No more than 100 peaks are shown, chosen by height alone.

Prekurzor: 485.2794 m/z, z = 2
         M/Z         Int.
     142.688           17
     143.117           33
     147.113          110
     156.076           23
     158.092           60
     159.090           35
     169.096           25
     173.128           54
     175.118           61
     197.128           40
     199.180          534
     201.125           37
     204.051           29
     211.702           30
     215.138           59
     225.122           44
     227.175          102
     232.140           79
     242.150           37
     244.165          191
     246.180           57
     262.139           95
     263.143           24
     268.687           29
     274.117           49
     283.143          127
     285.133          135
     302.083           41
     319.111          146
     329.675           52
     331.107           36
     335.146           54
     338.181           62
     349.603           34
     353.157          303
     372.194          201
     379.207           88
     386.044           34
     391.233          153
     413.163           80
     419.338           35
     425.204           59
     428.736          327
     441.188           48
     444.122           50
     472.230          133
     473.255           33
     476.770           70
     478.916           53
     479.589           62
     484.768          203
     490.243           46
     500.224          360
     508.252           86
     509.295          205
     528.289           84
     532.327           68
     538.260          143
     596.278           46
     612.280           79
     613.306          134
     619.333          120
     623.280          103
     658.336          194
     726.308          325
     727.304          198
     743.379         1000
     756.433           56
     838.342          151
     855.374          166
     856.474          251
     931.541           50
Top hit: LLSQHFPK [0.98]
Modifications: none | Molecular formula: C46H72N12O11 | Share of listed intensity explained: 41% | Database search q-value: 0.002 | Protein's organism: Arabidopsis thaliana
Peak identities:
743.38: y6
199.18: a2
500.22: int. SQHF
428.74: y7(2+)
353.16: int. SQH
372.19: y6(2+)
244.17: y2
391.23: y3
147.11: y1
227.18: b2
528.29: y4
335.15: int. SQH-18

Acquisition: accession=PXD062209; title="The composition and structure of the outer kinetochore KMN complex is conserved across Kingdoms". Derived from Arabidopsis thaliana. Sample conditions: material: cell suspension culture; extract: GSrhino affinity purification, on-bead digest. The peptides come from proteins digested with trypsin. Acquired on Q Exactive.